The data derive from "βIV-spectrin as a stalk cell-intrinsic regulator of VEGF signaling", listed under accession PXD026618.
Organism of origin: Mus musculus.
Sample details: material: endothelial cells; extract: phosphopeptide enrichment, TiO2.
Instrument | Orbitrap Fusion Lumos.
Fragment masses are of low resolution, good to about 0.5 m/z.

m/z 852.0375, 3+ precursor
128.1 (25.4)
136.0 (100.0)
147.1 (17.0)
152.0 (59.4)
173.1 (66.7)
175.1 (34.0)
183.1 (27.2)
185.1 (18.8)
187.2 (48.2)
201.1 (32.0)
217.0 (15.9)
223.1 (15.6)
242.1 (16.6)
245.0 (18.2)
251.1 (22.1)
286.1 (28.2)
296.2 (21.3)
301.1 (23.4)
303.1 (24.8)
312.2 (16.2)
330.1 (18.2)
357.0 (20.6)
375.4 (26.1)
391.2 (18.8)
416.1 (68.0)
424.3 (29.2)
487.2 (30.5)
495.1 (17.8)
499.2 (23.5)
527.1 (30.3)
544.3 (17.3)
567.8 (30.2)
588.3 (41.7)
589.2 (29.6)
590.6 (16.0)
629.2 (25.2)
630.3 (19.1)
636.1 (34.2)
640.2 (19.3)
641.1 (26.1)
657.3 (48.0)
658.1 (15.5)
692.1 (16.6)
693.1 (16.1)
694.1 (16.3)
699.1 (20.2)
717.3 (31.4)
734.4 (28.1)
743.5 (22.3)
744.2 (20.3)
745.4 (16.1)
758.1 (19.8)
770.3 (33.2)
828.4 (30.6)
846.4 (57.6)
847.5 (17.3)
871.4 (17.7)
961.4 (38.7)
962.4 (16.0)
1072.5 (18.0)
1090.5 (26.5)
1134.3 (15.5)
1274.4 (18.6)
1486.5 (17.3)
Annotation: 136.0 (imm. Y); 152.0 (y2^2+); 173.1 (a2); 175.1 (y1); 183.1 (b2-H2O); 201.1 (b2); 286.1 (y2-NH3 or a3); 296.2 (b3-H2O); 303.1 (y2); 416.1 (y3); 487.2 (y4); 588.3 (y5); 717.3 (y6); 828.4 (y7-H2O); 846.4 (y7); 847.5 (y7 M+1); 961.4 (y8); 962.4 (y8 M+1); 1072.5 (y9-H2O); 1090.5 (y9); 1274.4 (y11-H3PO4); 1486.5 (y13-H3PO4)
ID: VTLQDYHLPDS[+79.9663]DEDEETAIQR
Est. probability: 95%
Modifications: phosphorylation on S11; Elemental formula: C104H161N28O45P; Calculated mass: 2553.0908 Da; Precursor mass error: -0.1 ppm; From protein: Abscission/NoCut checkpoint regulator (Zfyve19, Q9DAZ9); Measured neutral mass: 2553.091 Da; Order not fixed by the main ion series: V1-T2, L3-D12